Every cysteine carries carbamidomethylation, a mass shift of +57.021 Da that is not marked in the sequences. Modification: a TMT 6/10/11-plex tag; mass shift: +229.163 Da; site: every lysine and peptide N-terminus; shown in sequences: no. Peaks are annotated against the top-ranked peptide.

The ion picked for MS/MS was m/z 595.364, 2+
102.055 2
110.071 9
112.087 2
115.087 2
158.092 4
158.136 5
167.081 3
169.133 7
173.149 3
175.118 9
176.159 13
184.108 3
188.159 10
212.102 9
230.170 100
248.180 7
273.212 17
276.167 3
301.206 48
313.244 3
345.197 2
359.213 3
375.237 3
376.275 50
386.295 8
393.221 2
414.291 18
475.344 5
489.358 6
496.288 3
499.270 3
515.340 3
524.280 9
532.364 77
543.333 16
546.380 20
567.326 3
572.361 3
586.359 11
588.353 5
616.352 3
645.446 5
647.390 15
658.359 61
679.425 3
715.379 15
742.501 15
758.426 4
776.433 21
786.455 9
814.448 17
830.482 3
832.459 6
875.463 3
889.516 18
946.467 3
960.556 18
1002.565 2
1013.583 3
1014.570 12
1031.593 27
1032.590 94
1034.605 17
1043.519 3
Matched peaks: {"102.055": "imm E", "230.170": "intact tag", "273.212": "a1", "301.206": "b1", "376.275": "y1", "386.295": "a2", "414.291": "b2", "475.344": "y2", "515.340": "a3", "532.364": "y3", "543.333": "b3", "586.359": "p-18^2", "647.390": "y4", "658.359": "b4", "715.379": "b5", "758.426": "y5-18", "776.433": "y5", "786.455": "a6", "814.448": "b6", "889.516": "y6"}
Putative peptide: AIEDGVK
Match probability: 99%
Runners-up: none found
Mods: only the fixed ones
Protein match: Arginine kinase 1 (NEMVEDRAFT_v1g79604, A7RER2)
Protein's organism: Nematostella vectensis
Residues the ladder does not order: none

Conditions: Source species: Nematostella vectensis. Experimental condition: material: decellularized mesoglea (extracellular matrix). The protease used was trypsin. Mass spectrometer: Q Exactive.